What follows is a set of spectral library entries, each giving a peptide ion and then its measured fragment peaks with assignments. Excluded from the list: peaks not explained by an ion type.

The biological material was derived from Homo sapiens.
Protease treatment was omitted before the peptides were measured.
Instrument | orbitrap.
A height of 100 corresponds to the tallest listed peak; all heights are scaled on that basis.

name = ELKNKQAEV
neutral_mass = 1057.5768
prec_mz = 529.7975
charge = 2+
m/z         norm. int.  Annotation
===================================
84.045      31          Imm-E-H2O
84.081      100         Imm-K-NH3
86.097      25          Imm-L/I
101.072     23          Imm-Q
101.108     3           Imm-K
102.056     26          a1
118.087     30          y1
215.140     84          a2
229.119     68          y2-H2O
243.138     14          b2
247.129     9           y2
318.166     2           y3
329.145     4           internal-QAE
362.211     3           b6-H2O^2
371.201     4           internal-NKQ
428.212     7           y4-H2O
442.241     4           internal-NKQA
457.243     3           internal-KQAE
462.749     5           b8-NH3^2
467.259     13          b4-H2O
471.259     6           b8^2
521.290     9           p-NH3^2
574.318     13          y5
595.353     16          b5-H2O
613.372     3           b5
688.362     48          y6
723.414     28          b6-H2O
741.420     3           b6
794.453     26          b7-H2O
795.443     10          b7-NH3
812.462     13          b7
816.460     71          y7
923.486     18          b8-H2O
929.527     8           y8
941.497     4           b8
END
Estimated confidence: almost certain

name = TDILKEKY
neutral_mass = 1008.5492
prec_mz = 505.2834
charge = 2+
m/z         norm. int.  Annotation
===================================
74.061      24          a1
84.045      12          Imm-E-H2O
84.082      46          Imm-K-NH3
86.097      100         Imm-L/I
88.040      14          Imm-D
102.056     7           Imm-E
136.076     66          Imm-Y
182.082     28          y1
189.088     15          a2
199.071     5           b2-H2O
217.082     27          b2
302.172     2           a3
310.177     12          y2
330.166     14          b3
342.203     1           internal-DIL
371.229     4           internal-LKE
386.239     8           internal-KEK
397.247     2           y6^2
421.209     2           y3-H2O
439.219     7           y3
443.247     1           b4
484.312     5           internal-ILKE
499.327     6           internal-LKEK
567.316     17          y4
680.399     19          y5
682.374     1           b6-H2O
700.390     2           b6
793.492     9           y6
END
Estimated confidence: almost certain

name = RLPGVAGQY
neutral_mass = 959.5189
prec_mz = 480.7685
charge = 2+
m/z         norm. int.  Annotation
===================================
72.082      28          Imm-V
84.045      19          Imm-Q-NH3
86.097      99          Imm-L/I
101.071     24          Imm-Q
112.087     4           Imm-R-NH3
129.066     27          internal-AG
136.076     80          Imm-Y
155.082     4           internal-PG
182.082     78          y1
186.088     36          internal-GQ
242.198     14          a2
253.166     4           b2-NH3
254.150     5           internal-PGV
257.125     14          internal-AGQ
270.192     26          b2
292.130     14          y2-H2O
293.113     47          y2-NH3
310.139     4           y2
325.187     5           internal-PGVA
326.200     3           b7^2
350.136     27          y3-NH3
421.171     5           y4-NH3
424.267     23          b4
472.257     4           p-NH3^2
495.341     43          a5
523.336     100         b5
566.378     41          a6
594.373     96          b6
623.401     10          a7
651.394     47          b7
674.313     3           y7-NH3
691.343     6           y7
751.458     40          a8
779.452     62          b8
END
Estimated confidence: almost certain